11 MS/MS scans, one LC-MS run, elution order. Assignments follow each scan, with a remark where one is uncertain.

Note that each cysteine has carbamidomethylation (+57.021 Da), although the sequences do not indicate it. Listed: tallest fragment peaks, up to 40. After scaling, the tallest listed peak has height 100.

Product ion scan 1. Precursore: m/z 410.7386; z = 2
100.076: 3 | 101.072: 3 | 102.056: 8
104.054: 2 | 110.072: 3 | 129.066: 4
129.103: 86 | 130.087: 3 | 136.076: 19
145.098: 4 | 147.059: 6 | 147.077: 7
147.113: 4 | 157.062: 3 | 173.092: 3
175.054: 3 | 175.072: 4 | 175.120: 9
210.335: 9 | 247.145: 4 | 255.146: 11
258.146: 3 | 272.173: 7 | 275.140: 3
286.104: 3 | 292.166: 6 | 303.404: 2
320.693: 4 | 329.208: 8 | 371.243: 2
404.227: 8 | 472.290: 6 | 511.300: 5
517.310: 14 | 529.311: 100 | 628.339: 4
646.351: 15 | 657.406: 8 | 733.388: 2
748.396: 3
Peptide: KYGLPSR, weak; alternatively KYGLSPR, very weak
The order of two neighbouring residues is in doubt.
Measured neutral mass: 819.463 Da
Ions assigned for the first candidate: imm(Y) (136.076), y1 (175.120), b2-NH3 (275.140), b2 (292.166), y4 (472.290), y5-H2O (511.300), y5 (529.311)

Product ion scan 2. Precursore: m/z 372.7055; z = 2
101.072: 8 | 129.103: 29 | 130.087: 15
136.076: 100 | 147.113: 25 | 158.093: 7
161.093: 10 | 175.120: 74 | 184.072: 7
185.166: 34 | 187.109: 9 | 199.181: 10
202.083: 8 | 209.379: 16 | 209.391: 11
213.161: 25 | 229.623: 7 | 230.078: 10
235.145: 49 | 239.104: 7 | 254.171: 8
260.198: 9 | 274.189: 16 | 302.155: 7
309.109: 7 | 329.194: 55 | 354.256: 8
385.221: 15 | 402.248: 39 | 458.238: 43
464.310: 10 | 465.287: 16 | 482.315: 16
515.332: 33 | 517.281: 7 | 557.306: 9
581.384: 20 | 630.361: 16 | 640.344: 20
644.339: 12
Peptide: GGDLLNR, moderate
Measured neutral mass: 743.396 Da
Ions assigned: y1-NH3 (158.093), y1 (175.120), a3 (202.083), b3 (230.078), y3-NH3 (385.221), y3 (402.248), y4 (515.332), y5 (630.361)

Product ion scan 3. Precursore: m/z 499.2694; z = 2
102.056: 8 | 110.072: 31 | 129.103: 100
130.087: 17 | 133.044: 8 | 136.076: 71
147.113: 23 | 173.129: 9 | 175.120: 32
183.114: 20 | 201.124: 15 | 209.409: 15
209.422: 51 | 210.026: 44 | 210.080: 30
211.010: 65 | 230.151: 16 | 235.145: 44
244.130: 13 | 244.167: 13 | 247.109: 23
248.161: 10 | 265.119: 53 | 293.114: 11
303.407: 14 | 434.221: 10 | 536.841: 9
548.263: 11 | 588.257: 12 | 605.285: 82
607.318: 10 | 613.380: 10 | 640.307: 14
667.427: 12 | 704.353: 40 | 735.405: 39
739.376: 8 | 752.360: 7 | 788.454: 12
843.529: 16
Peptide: YVKEFSPK, weak
Measured neutral mass: 996.524 Da
Ions assigned: imm(E) (102.056), y1-H2O (129.103), y1-NH3 (130.087), imm(Y) (136.076), y1 (147.113), a2 (235.145), y2 (244.167), y5 (607.318), y6 (735.405)

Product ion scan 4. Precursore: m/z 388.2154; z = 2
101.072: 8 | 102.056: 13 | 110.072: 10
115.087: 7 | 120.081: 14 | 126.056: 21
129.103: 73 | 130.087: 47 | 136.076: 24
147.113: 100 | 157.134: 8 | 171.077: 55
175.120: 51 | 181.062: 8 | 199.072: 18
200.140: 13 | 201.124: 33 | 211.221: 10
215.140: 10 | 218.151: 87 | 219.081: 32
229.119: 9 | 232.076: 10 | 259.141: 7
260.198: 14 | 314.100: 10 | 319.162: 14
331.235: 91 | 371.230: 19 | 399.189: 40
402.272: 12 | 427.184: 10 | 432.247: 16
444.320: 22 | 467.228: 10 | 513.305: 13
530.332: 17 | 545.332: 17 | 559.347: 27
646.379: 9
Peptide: ESDILAK, very strong
Monoisotopic mass: 774.4123 Da | Mass error: +5.0 ppm | Matched intensity: 56% | Cleavages seen: 6 of 6 | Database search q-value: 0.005 | Measured neutral mass: 774.416 Da
Ions assigned: a1 (102.056), y1-H2O (129.103), y1-NH3 (130.087), y1 (147.113), b2-H2O (199.072), y2-H2O (200.140), y2-NH3 (201.124), y2 (218.151), internal-DI (229.119), b3-H2O (314.100), y3 (331.235), b4-H2O (427.184), y4 (444.320), y5 (559.347), y6 (646.379)

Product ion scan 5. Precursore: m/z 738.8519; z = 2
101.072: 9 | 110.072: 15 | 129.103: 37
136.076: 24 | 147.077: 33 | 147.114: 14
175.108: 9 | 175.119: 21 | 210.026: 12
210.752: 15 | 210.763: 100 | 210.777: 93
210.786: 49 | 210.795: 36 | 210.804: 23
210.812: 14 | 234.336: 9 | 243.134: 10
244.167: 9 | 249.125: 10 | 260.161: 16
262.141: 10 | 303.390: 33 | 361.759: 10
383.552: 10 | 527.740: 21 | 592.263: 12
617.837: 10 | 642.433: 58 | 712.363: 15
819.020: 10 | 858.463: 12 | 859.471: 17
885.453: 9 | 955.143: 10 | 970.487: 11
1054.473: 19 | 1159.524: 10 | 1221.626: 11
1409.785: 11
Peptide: unidentified
Measured neutral mass: 1475.689 Da

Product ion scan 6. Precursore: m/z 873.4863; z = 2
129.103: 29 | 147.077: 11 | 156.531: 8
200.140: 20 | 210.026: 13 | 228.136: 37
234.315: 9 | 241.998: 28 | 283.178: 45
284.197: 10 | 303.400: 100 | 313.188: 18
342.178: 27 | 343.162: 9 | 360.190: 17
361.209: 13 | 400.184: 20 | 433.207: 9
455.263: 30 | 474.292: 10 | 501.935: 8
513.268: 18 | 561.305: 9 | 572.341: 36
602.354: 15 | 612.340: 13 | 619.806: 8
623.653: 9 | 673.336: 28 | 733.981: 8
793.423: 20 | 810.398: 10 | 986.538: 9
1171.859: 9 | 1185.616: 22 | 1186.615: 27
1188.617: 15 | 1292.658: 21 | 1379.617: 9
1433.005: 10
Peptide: no peptide assigned
Measured neutral mass: 1744.958 Da

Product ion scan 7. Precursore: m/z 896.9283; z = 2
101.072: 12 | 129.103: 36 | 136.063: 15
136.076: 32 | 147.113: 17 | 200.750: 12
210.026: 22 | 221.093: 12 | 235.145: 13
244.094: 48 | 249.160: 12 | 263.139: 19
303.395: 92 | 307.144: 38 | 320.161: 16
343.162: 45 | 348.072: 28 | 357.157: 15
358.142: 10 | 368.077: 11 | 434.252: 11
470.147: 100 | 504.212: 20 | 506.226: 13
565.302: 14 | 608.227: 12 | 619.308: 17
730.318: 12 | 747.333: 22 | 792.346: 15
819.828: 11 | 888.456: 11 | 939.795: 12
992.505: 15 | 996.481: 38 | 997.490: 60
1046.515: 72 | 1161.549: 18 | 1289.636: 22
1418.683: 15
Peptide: NPYEKDPQQCILCK, strong
Monoisotopic mass: 1791.8284 Da | Mass error: +7.6 ppm | Matched intensity: 32% | Cleavages seen: 6 of 13 | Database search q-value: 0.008 | Protein: GEO10172p1 (mRpS18C, Q9VA81) | Residues: 47-60 | Measured neutral mass: 1791.842 Da
Ions assigned: imm(Q) (101.072), y1-H2O (129.103), imm(Y) (136.076), y1 (147.113), y2 (307.144), b3-H2O (357.157), b3-NH3 (358.142), b4 (504.212), b6 (747.333), y8 (1046.515), y9 (1161.549), y10 (1289.636), y11 (1418.683)

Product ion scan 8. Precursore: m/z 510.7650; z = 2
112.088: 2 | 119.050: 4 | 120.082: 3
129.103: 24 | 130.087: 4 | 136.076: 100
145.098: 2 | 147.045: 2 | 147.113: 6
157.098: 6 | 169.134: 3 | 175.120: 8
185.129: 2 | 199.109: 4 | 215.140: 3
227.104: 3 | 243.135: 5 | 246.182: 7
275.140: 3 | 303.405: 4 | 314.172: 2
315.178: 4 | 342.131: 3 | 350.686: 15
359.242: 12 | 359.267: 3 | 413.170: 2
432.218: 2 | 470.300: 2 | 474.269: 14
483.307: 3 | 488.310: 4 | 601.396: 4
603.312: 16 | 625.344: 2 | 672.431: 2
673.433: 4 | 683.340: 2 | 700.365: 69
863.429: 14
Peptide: GVYPEDALR as its M+1 isotope, strong
Monoisotopic mass: 1018.5084 Da | Matched intensity: 80% | Cleavages seen: 6 of 8 | Measured neutral mass: 1019.515 Da (M+1 peak)
Ions assigned: imm(R-NH3) (112.088), a2 (129.103), imm(Y) (136.076), b2 (157.098), y1 (175.120), internal-AL (185.129), internal-PE-CO (199.109), internal-PE (227.104), internal-PED (342.131), y6++ (350.686), y3 (359.242), internal-PEDA (413.170), y7++ (432.218), y4 (474.269), y5 (603.312), y6-NH3 (683.340), y6 (700.365), y7 (863.429)
Looks chimeric with: GTRPVNNDALEIVK, charge 3, m/z 509.29; its peaks: y1 (147.113), y2 (246.182), b3 (315.178), y3 (359.267), y4 (488.310), y5 (601.396), b6 (625.344), y6 (672.431)

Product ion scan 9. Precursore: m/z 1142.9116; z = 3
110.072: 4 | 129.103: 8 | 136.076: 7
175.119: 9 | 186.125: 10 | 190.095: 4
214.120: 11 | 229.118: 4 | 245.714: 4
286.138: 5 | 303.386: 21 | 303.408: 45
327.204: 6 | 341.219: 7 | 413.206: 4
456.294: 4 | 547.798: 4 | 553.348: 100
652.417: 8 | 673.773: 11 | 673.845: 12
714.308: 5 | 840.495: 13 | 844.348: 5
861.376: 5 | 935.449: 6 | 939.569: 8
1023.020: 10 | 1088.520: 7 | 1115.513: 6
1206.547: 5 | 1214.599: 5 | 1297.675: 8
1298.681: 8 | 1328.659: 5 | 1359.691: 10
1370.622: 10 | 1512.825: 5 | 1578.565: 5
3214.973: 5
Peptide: unassigned
Measured neutral mass: 3425.713 Da

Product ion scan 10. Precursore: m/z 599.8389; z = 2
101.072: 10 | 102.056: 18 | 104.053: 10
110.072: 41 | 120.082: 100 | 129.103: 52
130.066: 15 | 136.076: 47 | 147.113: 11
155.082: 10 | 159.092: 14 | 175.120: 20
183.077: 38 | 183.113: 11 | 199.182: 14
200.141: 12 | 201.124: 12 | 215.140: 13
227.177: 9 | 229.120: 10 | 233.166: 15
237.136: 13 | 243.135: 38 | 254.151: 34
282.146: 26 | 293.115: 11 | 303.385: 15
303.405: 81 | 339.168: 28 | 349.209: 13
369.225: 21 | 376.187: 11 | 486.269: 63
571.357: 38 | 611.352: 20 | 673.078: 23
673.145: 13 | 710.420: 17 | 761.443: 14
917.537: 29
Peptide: none found
Measured neutral mass: 1197.663 Da

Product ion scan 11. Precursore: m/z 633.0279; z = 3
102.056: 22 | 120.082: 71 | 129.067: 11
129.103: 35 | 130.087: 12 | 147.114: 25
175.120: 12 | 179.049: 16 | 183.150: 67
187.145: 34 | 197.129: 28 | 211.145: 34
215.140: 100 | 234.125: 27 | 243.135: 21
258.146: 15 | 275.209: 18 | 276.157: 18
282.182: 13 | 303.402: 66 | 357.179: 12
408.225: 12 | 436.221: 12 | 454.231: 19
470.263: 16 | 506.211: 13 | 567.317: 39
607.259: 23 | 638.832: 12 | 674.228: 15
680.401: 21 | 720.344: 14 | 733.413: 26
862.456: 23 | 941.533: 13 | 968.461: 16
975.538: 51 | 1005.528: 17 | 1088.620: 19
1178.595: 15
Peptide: ELPLAGDLILEVETEKK, strong
Monoisotopic mass: 1896.0456 Da | Mass error: +8.6 ppm | Matched intensity: 42% | Cleavages seen: 7 of 16 | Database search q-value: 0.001 | Protein: RE37995p (mIF2, Q8MS23) | Residues: 405-421 | Measured neutral mass: 1896.062 Da
Ions assigned: a1 (102.056), y1-H2O (129.103), y1-NH3 (130.087), y1 (147.114), a2 (215.140), b2 (243.135), y2 (275.209), internal-PLA (282.182), internal-LAGD (357.179), internal-PLAGD (454.231), internal-PLAGDL (567.317), y6 (733.413), y7 (862.456), y8 (975.538), y9 (1088.620)

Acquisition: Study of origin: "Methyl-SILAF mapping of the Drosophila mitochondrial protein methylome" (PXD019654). This one is from Drosophila melanogaster. Proteins were digested with trypsin. The spectra were recorded with HCD fragmentation.